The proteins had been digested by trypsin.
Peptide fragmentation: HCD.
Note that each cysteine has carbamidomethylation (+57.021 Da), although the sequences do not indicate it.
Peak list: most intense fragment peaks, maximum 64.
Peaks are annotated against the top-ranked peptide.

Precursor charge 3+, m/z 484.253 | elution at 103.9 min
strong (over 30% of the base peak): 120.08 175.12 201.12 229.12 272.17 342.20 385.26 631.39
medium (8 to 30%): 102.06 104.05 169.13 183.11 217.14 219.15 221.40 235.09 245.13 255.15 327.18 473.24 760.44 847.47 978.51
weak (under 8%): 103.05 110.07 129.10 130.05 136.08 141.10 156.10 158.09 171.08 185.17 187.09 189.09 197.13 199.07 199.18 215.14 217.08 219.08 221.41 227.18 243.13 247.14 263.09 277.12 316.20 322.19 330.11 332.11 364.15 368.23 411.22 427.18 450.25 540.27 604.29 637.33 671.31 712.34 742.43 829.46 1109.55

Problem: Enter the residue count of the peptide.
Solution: It contains 12 residues.

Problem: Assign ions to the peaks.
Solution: 175.12 [y1 +R], 272.17 [y2 +P], 385.26 [y3 +L], 631.39 [y5 +FV], 316.20 [y5++], 760.44 [y6 +E], 847.47 [y7 +S], 978.51 [y8 +M], 1109.55 [y9 +M], 229.12 [b2 +DL], 342.20 [b3 +L], 473.24 [b4 +M], 604.29 [b5 +M], 158.09 [y1-NH3], 255.15 [y2-NH3], 368.23 [y3-NH3], 742.43 [y6-H2O], 829.46 [y7-H2O], 201.12 [a2], 189.09 [internal SE-CO], 199.07 [internal SE-H2O], 199.18 [internal LL-CO], 217.08 [internal SE], 217.14 [internal LM-CO], 219.08 [internal MS], 219.15 [internal FV-CO], 227.18 [internal LL], 235.09 [internal MM-CO], 245.13 [internal LM], 247.14 [internal FV], 263.09 [internal MM], 277.12 [internal EF], 364.15 [internal SEF], 102.06 [E immonium], 104.05 [M immonium], 120.08 [F immonium]

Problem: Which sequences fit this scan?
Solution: DLLMMSEFVLPR 99%